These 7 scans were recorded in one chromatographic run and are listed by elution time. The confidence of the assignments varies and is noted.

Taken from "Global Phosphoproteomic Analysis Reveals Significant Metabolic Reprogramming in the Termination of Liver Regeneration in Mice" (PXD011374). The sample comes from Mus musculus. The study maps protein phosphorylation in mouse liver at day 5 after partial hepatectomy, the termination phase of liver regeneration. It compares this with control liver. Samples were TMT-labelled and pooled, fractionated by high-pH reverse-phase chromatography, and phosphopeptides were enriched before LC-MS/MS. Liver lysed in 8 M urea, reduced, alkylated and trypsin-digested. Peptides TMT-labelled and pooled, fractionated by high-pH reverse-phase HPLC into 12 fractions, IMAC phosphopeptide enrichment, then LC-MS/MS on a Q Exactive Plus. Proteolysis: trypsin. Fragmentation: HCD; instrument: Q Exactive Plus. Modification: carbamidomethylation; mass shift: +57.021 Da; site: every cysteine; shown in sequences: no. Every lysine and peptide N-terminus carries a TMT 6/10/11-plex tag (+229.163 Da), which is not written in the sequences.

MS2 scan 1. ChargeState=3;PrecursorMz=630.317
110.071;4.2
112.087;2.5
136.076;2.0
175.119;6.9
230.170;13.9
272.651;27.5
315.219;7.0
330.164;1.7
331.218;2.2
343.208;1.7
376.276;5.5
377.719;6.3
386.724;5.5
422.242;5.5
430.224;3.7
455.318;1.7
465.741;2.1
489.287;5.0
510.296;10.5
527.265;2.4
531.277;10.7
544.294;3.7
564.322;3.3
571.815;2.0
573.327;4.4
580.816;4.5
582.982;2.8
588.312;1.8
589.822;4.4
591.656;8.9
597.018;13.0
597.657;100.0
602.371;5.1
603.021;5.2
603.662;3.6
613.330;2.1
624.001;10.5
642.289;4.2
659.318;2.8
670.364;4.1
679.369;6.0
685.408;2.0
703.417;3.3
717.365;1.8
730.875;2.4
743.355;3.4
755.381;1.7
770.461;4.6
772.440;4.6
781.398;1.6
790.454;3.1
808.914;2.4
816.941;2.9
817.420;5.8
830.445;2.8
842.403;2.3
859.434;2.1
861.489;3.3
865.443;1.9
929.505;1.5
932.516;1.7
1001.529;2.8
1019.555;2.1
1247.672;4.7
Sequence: TASLTSAASIDGS[+79.9663]RSR - low or TASLTSAASIDGSRS[+79.9663]R - low
Protein match: Protein NDRG2 (Ndrg2, Q9QYG0); Location: 330-345
Interpreted peaks, taking the likeliest candidate: 175.119 is y1, 331.218 is b1, 489.287 is b3, 602.371 is b4, 703.417 is b5, 790.454 is b6, 861.489 is b7, 932.516 is b8, 1019.555 is b9, 1247.672 is b11, 544.294 is y5-H3PO4, 272.651 is y5-H3PO4^2, 659.318 is y6-H3PO4, 330.164 is y6-H3PO4^2, 859.434 is y8-H3PO4, 430.224 is y8-H3PO4^2, 465.741 is y9-H3PO4^2, 730.875 is y15-H3PO4^2, 685.408 is b5-H2O, 772.440 is b6-H2O, 597.657 is precursor-H3PO4^3, 112.087 is imm(R-NH3), 230.170 is tag ion

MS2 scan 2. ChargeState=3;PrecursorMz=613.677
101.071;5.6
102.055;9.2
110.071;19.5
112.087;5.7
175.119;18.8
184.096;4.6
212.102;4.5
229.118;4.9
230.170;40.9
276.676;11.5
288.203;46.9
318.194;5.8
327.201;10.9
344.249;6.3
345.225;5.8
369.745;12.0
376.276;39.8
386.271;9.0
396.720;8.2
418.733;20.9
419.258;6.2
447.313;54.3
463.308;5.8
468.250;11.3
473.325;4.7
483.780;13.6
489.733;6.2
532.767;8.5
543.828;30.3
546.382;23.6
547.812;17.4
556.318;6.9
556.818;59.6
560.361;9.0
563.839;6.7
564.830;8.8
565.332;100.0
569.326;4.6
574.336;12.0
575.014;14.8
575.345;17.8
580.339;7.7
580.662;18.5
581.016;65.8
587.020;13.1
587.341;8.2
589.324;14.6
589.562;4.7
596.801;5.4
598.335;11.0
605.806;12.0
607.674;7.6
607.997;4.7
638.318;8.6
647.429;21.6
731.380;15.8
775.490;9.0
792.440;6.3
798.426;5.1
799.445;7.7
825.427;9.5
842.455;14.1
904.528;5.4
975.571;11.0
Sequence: RPS[+79.9663]TIAEQTVAK - high or RPST[+79.9663]IAEQTVAK - very low
Modifications: phosphorylation on S3; Elemental formula: C71[13C]8H138N19[15N]2O26P; Monoisotopic mass: 1838.0069 Da; Matched intensity: 42%; Bonds covered: 8 of 11; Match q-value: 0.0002; Protein match: Serine/threonine-protein kinase SIK2 (Sik2, Q8CFH6); Location: 356-367; Stretches of unproven order: P2-I5
Interpreted peaks, taking the likeliest candidate: 376.276 is y1, 447.313 is y2, 546.382 is y3, 647.429 is y4, 775.490 is y5, 904.528 is y6, 975.571 is y7, 386.271 is b1, 468.250 is b6^2, 532.767 is b7^2, 596.801 is b8^2, 276.676 is b3-H3PO4^2, 327.201 is b4-H3PO4^2, 419.258 is b6-H3PO4^2, 483.780 is b7-H3PO4^2, 547.812 is b8-H3PO4^2, 598.335 is b9-H3PO4^2, 638.318 is b9-H2O^2, 581.016 is precursor-H3PO4^3, 607.674 is precursor-H2O^3, 607.997 is precursor-NH3^3, 101.071 is imm(Q), 102.055 is imm(E), 112.087 is imm(R-NH3), 230.170 is tag ion

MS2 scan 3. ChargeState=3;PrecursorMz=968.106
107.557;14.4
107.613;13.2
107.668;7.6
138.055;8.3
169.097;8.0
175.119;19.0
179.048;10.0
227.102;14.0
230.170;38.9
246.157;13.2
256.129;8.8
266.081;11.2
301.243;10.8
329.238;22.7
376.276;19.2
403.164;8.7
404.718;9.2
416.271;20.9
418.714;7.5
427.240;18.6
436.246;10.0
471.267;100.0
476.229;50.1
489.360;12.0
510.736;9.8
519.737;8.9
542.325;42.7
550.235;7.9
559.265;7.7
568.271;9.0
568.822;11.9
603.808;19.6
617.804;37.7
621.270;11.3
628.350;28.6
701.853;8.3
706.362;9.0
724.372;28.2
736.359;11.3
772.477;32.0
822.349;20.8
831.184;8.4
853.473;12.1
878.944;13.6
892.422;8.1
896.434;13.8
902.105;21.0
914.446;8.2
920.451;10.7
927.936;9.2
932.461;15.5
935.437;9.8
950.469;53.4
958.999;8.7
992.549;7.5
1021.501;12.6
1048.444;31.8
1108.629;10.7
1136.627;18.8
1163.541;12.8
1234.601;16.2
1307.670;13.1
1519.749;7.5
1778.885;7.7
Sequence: SRS[+79.9663]PVDSPVPASM[+15.9949]FAPEPSS[+79.9663]PGAAR - moderate or S[+79.9663]RSPVDSPVPASM[+15.9949]FAPEPSS[+79.9663]PGAAR - very low or SRS[+79.9663]PVDSPVPASM[+15.9949]FAPEPS[+79.9663]SPGAAR - very low
Protein match: GTP-binding protein 1 (Gtpbp1, O08582); Location: 6-30
Interpreted peaks, taking the likeliest candidate: 175.119 is y1, 246.157 is y2, 471.267 is y5, 822.349 is y8, 1048.444 is y10, 418.714 is b5^2, 476.229 is b6^2, 568.271 is b8^2, 1234.601 is b9, 617.804 is b9^2, 701.853 is b11^2, 892.422 is b14^2, 927.936 is b15^2, 724.372 is y8-H3PO4, 403.164 is y8-NH3^2, 950.469 is y10-H3PO4, 1021.501 is y11-H3PO4, 542.325 is b3-H3PO4, 853.473 is b6-H3PO4, 427.240 is b6-H3PO4^2, 510.736 is b7-H2O^2, 559.265 is b8-H2O^2, 1136.627 is b9-H3PO4, 736.359 is b12-H2O^2, 878.944 is b15-H3PO4^2, 169.097 is internal-PA, 227.102 is internal-PE, 256.129 is internal-PAS, 550.235 is internal-PASM[+15.9949]F, 621.270 is internal-PASM[+15.9949]FA, 230.170 is tag ion

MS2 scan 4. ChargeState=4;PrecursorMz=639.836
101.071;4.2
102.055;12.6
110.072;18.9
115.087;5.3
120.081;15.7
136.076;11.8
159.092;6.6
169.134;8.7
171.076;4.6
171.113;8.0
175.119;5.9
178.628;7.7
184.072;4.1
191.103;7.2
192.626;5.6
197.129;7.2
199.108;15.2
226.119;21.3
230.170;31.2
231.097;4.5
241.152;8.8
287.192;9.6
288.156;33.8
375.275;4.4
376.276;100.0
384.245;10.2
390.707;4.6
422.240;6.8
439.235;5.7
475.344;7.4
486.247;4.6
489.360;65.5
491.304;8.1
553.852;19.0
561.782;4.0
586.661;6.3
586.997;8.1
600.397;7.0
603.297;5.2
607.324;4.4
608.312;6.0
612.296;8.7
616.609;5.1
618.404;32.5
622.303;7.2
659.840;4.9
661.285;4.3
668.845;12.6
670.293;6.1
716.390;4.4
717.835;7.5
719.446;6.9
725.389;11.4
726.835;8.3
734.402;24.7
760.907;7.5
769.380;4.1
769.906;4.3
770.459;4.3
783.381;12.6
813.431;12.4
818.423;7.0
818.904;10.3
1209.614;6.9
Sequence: GPPPSS[+79.9663]PGDHTLLANSTELK - moderate or GPPPS[+79.9663]SPGDHTLLANSTELK - very low
Protein match: Calmin (Clmn, Q8C5W0); Location: 532-551
Interpreted peaks, taking the likeliest candidate: 376.276 is y1, 489.360 is y2, 618.404 is y3, 719.446 is y4, 287.192 is b1, 384.245 is b2, 670.293 is b11^2, 726.835 is b12^2, 783.381 is b13^2, 818.904 is b14^2, 600.397 is y3-H2O, 734.402 is b6-H3PO4, 661.285 is b11-H2O^2, 717.835 is b12-H2O^2, 769.906 is b14-H3PO4^2, 231.097 is internal-TE, 102.055 is imm(E), 110.072 is imm(H), 230.170 is tag ion

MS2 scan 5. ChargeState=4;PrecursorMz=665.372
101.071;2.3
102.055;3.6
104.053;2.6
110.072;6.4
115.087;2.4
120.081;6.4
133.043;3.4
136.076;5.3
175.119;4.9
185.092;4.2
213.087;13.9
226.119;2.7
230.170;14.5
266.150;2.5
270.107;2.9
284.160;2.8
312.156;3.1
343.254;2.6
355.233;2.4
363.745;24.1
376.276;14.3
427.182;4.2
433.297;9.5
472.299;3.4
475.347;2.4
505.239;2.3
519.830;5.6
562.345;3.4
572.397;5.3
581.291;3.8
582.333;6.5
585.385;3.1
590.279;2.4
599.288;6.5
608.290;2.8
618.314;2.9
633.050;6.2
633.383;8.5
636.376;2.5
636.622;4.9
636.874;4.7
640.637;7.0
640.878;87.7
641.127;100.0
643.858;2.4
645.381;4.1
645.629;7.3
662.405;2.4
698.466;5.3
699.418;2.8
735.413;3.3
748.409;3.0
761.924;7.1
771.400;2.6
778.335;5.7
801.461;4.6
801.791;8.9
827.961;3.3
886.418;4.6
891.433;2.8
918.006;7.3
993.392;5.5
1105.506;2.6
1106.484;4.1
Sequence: IELLPSRPYVPCPT[+79.9663]PPRK - very high
Modifications: phosphorylation on T14; Elemental formula: C113[13C]8H199N28[15N]2O32PS; Monoisotopic mass: 2657.4534 Da; Matched intensity: 60%; Bonds covered: 9 of 17; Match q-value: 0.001; Protein match: AT-rich interactive domain-containing protein 1A (Arid1a, A2BH40); Location: 1861-1878; Stretches of unproven order: P5-R7, P8-V10, P11-C12, P13-T14, P15-R17
Interpreted peaks: 376.276 is y1, 363.745 is y4^2, 343.254 is b1, 472.299 is b2, 585.385 is b3, 698.466 is b4, 519.830 is b7^2, 699.418 is b10^2, 827.961 is b12^2, 355.233 is y4-NH3^2, 582.333 is y8-H3PO4^2, 761.924 is y11-H3PO4^2, 918.006 is b14-H3PO4^2, 640.878 is precursor-H3PO4^4, 102.055 is imm(E), 133.043 is imm(C(cam)), 136.076 is imm(Y), 230.170 is tag ion, 641.127 is precursor-H3PO4^4 isotope

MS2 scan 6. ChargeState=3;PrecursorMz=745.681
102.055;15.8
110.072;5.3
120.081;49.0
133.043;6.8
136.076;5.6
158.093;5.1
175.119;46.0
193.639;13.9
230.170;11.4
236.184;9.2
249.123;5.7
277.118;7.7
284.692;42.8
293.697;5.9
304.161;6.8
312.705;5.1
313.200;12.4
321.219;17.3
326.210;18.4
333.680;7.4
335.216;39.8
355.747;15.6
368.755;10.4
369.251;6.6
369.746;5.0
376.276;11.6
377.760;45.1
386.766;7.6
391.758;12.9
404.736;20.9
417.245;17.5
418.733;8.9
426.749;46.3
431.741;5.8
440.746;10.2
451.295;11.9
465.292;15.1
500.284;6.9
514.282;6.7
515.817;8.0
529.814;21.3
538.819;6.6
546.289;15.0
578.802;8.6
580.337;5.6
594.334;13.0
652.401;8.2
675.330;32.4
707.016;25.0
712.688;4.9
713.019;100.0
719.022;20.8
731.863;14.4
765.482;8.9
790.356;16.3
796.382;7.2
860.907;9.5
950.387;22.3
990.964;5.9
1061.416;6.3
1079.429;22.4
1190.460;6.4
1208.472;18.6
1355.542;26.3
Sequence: RLS[+79.9663]TIFEECDEELER - high
Modifications: phosphorylation on S3; Elemental formula: C88[13C]4H149N23[15N]O36PS; Monoisotopic mass: 2234.0129 Da; Matched intensity: 64%; Bonds covered: 12 of 14; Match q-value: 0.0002; Stretches of unproven order: L2-S3, T4-I5
Interpreted peaks: 175.119 is y1, 304.161 is y2, 417.245 is y3, 546.289 is y4, 675.330 is y5, 790.356 is y6, 950.387 is y7, 1079.429 is y8, 1208.472 is y9, 1355.542 is y10, 193.639 is b1^2, 333.680 is b3^2, 440.746 is b5^2, 514.282 is b6^2, 578.802 is b7^2, 158.093 is y1-NH3, 1061.416 is y8-H2O, 1190.460 is y9-H2O, 284.692 is b3-H3PO4^2, 335.216 is b4-H3PO4^2, 391.758 is b5-H3PO4^2, 431.741 is b5-H2O^2, 465.292 is b6-H3PO4^2, 529.814 is b7-H3PO4^2, 594.334 is b8-H3PO4^2, 731.863 is b10-H3PO4^2, 796.382 is b11-H3PO4^2, 860.907 is b12-H3PO4^2, 713.019 is precursor-H3PO4^3, 249.123 is internal-FE-CO, 277.118 is internal-FE, 102.055 is imm(E), 120.081 is imm(F), 133.043 is imm(C(cam)), 230.170 is tag ion

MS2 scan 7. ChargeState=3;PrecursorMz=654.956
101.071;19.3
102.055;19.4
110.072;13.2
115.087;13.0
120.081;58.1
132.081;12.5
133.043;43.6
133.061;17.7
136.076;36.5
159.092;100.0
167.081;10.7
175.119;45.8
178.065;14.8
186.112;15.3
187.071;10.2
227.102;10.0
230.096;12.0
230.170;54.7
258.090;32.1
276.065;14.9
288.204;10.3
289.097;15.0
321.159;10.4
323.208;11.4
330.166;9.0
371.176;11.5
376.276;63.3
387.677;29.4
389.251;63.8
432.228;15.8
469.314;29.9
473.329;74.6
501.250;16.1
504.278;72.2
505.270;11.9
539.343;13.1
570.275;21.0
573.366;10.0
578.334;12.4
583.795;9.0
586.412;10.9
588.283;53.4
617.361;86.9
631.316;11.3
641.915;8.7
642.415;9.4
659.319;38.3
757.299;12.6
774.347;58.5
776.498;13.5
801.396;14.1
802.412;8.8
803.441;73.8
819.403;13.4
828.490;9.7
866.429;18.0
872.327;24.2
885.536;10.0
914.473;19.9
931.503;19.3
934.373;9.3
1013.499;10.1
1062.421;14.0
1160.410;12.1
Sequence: SDS[+79.9663]SADCQWLDTLR - high or SDSS[+79.9663]ADCQWLDTLR - very low
Modifications: phosphorylation on S3; Elemental formula: C75[13C]4H125N21[15N]O32PS; Monoisotopic mass: 1961.8393 Da; Matched intensity: 56%; Bonds covered: 10 of 13; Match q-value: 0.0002; Protein match: Mitogen-activated protein kinase kinase kinase 20 (Map3k20, Q9ESL4); Location: 565-578; Stretches of unproven order: S1-D2, S3-A5
Interpreted peaks, taking the likeliest candidate: 175.119 is y1, 288.204 is y2, 389.251 is y3, 504.278 is y4, 617.361 is y5, 803.441 is y6, 931.503 is y7, 432.228 is b2, 757.299 is b5, 872.327 is b6, 1160.410 is b8, 914.473 is y7-NH3, 501.250 is b3-H3PO4, 588.283 is b4-H3PO4, 659.319 is b5-H3PO4, 774.347 is b6-H3PO4, 934.373 is b7-H3PO4, 1062.421 is b8-H3PO4, 187.071 is internal-AD, 276.065 is internal-DC, 289.097 is internal-CQ, 330.166 is internal-LDT, 101.071 is imm(Q), 133.043 is imm(C(cam)), 159.092 is imm(W), 230.170 is tag ion